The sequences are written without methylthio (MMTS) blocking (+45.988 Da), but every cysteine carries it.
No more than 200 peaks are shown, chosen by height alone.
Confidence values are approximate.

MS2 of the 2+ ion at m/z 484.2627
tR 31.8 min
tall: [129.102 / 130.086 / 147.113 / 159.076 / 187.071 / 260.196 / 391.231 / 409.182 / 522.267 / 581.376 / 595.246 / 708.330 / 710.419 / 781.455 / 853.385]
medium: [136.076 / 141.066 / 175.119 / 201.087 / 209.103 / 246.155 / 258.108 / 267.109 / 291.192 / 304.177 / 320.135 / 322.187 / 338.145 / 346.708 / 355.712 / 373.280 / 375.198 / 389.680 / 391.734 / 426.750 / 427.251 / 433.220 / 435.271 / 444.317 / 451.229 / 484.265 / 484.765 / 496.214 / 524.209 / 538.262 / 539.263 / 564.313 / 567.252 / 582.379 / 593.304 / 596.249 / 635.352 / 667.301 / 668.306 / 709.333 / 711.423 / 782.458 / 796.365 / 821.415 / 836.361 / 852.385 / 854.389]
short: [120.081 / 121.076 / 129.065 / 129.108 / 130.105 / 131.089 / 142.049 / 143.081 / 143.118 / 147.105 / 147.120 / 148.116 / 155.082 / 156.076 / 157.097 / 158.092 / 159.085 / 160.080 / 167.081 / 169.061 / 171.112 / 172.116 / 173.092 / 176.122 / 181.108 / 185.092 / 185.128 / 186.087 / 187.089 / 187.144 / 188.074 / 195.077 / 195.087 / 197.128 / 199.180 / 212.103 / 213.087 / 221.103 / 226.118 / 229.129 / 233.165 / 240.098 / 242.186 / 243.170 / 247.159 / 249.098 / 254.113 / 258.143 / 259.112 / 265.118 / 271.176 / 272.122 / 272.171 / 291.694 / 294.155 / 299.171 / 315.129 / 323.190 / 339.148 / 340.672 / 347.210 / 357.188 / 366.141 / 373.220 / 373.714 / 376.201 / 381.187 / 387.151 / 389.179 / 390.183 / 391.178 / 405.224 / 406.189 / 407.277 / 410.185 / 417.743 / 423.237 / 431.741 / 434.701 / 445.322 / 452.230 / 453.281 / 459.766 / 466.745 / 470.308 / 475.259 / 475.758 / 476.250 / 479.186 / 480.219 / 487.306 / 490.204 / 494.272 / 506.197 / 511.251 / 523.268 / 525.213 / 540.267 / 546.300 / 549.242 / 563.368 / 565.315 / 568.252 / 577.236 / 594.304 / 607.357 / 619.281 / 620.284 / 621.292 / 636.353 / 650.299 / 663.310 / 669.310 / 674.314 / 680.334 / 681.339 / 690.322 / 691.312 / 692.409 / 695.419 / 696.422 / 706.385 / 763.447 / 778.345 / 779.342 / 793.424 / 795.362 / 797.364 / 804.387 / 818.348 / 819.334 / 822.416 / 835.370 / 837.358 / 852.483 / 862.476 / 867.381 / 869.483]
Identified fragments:
* 129.10 = y1-H2O
* 130.09 = y1-NH3
* 130.11 = y1-H2O isotope
* 131.09 = y1-NH3 isotope
* 143.08 = AA internal
* 147.11 = y1
* 148.12 = y1 isotope
* 159.08 = a2
* 160.08 = a2 isotope
* 169.06 = b2-H2O
* 173.09 = AE-CO internal
* 181.11 = HA-CO internal
* 185.13 = AI internal
* 187.07 = b2
* 188.07 = b2 isotope
* 201.09 = AE internal
* 209.10 = HA internal
* 240.10 = b3-H2O
* 242.19 = y2-H2O
* 243.17 = y2-NH3
* 249.10 = EH-H2O internal
* 254.11 = AAE-H2O internal
* 258.11 = b3
* 259.11 = b3 isotope
* 260.20 = y2
* 267.11 = EH internal
* 272.12 = AAE internal
* 291.19 = y5²⁺
* 291.69 = y5²⁺ isotope
* 320.14 = AEH-H2O internal
* 322.19 = HAI internal
* 323.19 = HAI internal isotope
* 338.15 = AEH internal
* 339.15 = AEH internal isotope
* 346.71 = y6-H2O²⁺
* 347.21 = y6-H2O²⁺ isotope
* 355.71 = y6²⁺
* 373.28 = y3
* 387.15 = b4
* 391.23 = y7²⁺
* 391.73 = y7²⁺ isotope
* 409.18 = AAEH internal
* 410.19 = AAEH internal isotope
* 417.74 = y8-H2O²⁺
* 426.75 = y8²⁺
* 427.25 = y8²⁺ isotope
* 435.27 = HAIL internal
* 444.32 = y4
* 445.32 = y4 isotope
* 451.23 = EHAI internal
* 452.23 = EHAI internal isotope
* 475.26 = precursor-H2O²⁺
* 475.76 = precursor-H2O²⁺ isotope
* 484.27 = precursor²⁺
* 484.77 = precursor²⁺ isotope
* 496.21 = a5
* 506.20 = b5-H2O
* 524.21 = b5
* 525.21 = b5 isotope
* 567.25 = a6
* 568.25 = a6 isotope
* 577.24 = b6-H2O
* 581.38 = y5
* 582.38 = y5 isotope
* 595.25 = b6
* 596.25 = b6 isotope
* 680.33 = a7
* 681.34 = a7 isotope
* 690.32 = b7-H2O
* 692.41 = y6-H2O
* 708.33 = b7
* 709.33 = b7 isotope
* 710.42 = y6
* 711.42 = y6 isotope
* 763.45 = y7-H2O
* 781.46 = y7
* 782.46 = y7 isotope
* 793.42 = a8
* 821.42 = b8
* 822.42 = b8 isotope
Top hit: DAAEHAILK 99%
Elemental formula: C42H70N12O14
Monoisotopic mass: 966.5134 Da
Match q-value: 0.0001
Likely co-fragmented peptide: LGQEYEAR (2+, m/z 483.24): b2 171.11, y1 175.12, y2 246.16, b3 299.17, y3 375.20, y4 538.26, y5 667.30, y6 795.36, y7 852.39

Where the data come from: The analysed material came from Marchantia polymorpha. The sample was digested using trypsin. Instrument used: Orbitrap Exploris 480. Fragmentation used: HCD.